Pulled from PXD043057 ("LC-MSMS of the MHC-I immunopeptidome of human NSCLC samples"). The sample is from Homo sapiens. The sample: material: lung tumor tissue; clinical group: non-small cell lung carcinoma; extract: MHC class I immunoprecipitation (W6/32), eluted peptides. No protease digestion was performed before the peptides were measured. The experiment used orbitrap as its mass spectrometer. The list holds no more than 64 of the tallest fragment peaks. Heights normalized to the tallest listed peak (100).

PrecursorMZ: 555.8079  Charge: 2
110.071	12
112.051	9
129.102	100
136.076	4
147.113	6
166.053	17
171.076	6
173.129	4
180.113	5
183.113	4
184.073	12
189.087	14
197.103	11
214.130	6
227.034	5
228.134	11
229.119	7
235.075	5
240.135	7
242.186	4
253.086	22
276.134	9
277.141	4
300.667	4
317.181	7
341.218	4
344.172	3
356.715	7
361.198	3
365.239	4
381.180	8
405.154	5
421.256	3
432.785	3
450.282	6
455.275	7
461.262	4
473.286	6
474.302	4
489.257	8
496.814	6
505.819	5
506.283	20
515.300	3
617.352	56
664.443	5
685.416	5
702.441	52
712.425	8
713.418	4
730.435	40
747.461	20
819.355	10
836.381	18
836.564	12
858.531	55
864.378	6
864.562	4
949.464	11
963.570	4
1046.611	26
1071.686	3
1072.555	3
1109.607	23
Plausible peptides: {"GRFQKIKSM(ox)": "near certain"}
Modified residues: oxidation on M9
Calculated monoisotopic mass: 1109.6015 Da
Bonds covered: 7 of 8
Source protein: Spectrin alpha chain, non-erythrocytic 1 (SPTAN1, Q13813)
Residues: 1744-1752
Measured neutral mass: 1109.601 Da
Fragment annotation:
mz,ion
166.053,y1
189.087,y2-CH4SO
197.103,b2-NH3
214.130,b2
235.075,y2-H2O
253.086,y2
300.667,b5-NH3 2+
317.181,y3-CH4SO
344.172,b3-NH3
356.715,b6-H2O 2+
361.198,b3
381.180,y3
421.256,b7-NH3 2+
461.262,a4
473.286,b8 2+
489.257,b4
617.352,b5
702.441,a6
712.425,b6-H2O
730.435,b6
858.531,b7